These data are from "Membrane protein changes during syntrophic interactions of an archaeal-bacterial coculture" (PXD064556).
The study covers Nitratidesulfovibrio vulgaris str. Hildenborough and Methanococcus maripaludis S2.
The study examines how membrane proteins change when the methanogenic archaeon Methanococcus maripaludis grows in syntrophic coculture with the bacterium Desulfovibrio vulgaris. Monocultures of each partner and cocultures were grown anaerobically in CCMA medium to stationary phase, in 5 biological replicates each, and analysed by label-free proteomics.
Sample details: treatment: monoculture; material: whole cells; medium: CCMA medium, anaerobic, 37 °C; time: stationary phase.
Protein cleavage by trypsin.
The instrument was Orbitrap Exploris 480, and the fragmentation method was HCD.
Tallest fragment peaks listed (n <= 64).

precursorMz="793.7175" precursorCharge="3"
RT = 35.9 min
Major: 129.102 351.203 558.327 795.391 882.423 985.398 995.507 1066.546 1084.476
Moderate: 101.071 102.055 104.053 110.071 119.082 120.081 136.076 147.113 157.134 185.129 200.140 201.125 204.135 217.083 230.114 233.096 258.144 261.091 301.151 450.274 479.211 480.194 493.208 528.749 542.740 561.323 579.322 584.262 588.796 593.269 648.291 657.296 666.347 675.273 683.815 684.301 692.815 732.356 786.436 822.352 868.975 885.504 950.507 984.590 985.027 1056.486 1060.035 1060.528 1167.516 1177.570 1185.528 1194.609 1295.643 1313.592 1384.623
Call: MEEERFYVTQALSESEVFGK 99%
PTMs: none
Calculated monoisotopic mass: 2378.1100 Da
Share of listed intensity explained: 80%
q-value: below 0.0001
Protein match: Uncharacterized protein (MMP0884, Q6LYV3)
Precursor neutral mass: 2378.131 Da
What each peak is:
ion	m/z
y1	147.113
y2	204.135
y3	351.203
y4	450.274
y5	579.322
y6	666.347
y7	795.391
y8	882.423
y9	995.507
y10	1066.546
y11	1194.609
y12	1295.643
y18(2+)	1060.035
b2	261.091
b5	675.273
b6	822.352
b7(2+)	493.208
b8	1084.476
b8(2+)	542.740
b9	1185.528
b9(2+)	593.269
b10	1313.592
b10(2+)	657.296
b11	1384.623
b11(2+)	692.815
y1-18	129.102
y11-17	1177.570
y11-18(2+)	588.796
b9-18	1167.516
b9-18(2+)	584.262
b10-18(2+)	648.291
b11-18(2+)	683.815
b11-17(2+)	684.301
a2	233.096
a8	1056.486
internal AL-28	157.134
internal AL	185.129
internal VT	201.125
internal SE	217.083
internal TQ	230.114
internal TQA	301.151
Imm-Q	101.071
Imm-E	102.055
Imm-M	104.053
Imm-F	120.081
Imm-Y	136.076
y18(2+)+i	1060.528